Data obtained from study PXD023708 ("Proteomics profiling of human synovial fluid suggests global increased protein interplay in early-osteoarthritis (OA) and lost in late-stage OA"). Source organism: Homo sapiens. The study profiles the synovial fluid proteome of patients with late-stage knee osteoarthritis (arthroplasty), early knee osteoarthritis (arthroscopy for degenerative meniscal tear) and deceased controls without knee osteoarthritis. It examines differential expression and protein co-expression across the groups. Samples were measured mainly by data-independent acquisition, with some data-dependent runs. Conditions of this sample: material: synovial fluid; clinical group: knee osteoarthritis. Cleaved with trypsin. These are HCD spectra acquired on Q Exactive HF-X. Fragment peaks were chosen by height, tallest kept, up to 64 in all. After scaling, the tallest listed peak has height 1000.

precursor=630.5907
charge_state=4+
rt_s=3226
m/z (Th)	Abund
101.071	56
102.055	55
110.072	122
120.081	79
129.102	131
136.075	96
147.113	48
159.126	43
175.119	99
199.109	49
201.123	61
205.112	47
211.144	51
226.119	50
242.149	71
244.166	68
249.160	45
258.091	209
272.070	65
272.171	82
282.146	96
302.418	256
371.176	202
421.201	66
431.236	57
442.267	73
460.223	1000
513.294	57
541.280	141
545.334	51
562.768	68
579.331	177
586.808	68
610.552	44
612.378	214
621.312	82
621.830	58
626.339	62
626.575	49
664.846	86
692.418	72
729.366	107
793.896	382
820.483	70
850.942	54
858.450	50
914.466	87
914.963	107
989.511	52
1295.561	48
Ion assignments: 175.119 y1 +R, 272.171 y2 +P, 579.331 y5 +GHI, 692.418 y6 +I, 820.483 y7 +Q, 586.808 b9^2+, 664.846 b11^2+ +VG, 729.366 b12^2+ +E, 793.896 b13^2+ +E, 914.466 b15^2+ +IQ, 626.339 p-NH3^4+, 101.071 Imm-Q, 102.055 Imm-E, 110.072 Imm-H, 136.075 Imm-Y, 914.963 b15^2+ isotope
Putative IDs:
  H[Carbamidomethyl]RPRPYPPNVGEEIQIGHIPR (0.35)
Measured neutral mass: 2518.334 Da